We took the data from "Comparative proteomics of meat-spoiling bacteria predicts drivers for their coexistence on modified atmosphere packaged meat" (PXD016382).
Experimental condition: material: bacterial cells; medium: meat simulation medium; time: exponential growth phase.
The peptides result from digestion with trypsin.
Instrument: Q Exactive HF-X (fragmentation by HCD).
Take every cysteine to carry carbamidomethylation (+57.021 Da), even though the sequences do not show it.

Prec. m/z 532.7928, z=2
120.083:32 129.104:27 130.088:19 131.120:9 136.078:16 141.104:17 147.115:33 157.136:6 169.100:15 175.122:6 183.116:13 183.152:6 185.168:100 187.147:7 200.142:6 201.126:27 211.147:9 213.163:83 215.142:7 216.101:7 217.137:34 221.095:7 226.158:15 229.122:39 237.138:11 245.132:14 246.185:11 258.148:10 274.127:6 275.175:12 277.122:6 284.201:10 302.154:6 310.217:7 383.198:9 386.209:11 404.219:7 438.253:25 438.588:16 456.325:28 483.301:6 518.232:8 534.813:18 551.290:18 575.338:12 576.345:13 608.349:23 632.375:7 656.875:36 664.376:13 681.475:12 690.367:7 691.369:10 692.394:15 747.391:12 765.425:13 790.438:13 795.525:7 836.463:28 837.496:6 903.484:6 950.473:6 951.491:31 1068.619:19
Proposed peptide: IDATLFEQK
Confidence: 99%
Mods: none
Elemental formula: C48H77N11O16
Error: +15.1 ppm
Explained intensity: 31%
Order not fixed by the main ion series: none
Fragment matches:
120.083	Imm-F
129.104	y1-H2O
130.088	y1-NH3
147.115	y1
201.126	a2
229.122	b2
258.148	y2-NH3
275.175	y2
383.198	b4-H2O
386.209	y3-H2O
404.219	y3
551.290	y4
664.376	y5
765.425	y6
836.463	y7
951.491	y8
Apparently also in the isolation window: VLAPFGTDNPKPLVK, 3+, precursor 532.65. Ions: b2 213.163, y2 246.185, b3 284.201, y4 456.325, y6 681.475, y7 795.525, y10 1068.619